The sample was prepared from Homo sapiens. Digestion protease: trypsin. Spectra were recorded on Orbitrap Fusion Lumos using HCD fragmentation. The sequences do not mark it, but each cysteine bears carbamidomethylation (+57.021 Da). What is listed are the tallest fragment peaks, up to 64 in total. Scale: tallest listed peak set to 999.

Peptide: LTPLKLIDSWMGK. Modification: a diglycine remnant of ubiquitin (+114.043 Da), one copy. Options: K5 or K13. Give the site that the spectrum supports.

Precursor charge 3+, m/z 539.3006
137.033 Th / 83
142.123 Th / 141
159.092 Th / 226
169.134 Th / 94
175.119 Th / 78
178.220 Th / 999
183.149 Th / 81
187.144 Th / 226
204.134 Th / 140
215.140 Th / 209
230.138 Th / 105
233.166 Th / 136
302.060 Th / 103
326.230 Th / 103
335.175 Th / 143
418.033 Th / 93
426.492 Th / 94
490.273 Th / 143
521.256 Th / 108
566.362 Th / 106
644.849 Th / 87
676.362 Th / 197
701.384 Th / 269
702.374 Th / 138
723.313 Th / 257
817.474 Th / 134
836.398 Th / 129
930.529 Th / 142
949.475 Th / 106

The fragment evidence, y2 at 204.134, y3 at 335.175 and y6 at 723.313, agrees with K5 but not with K13. The site is K5: LTPLK[GG]LIDSWMGK.

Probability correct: 0.99
Fragment annotation: {"y11++": 701.384, "y6": 723.313, "a2": 187.144, "W immonium": 159.092, "b2": 215.140, "y3": 335.175, "y2": 204.134, "y7": 836.398, "y4": 521.256, "y8": 949.475}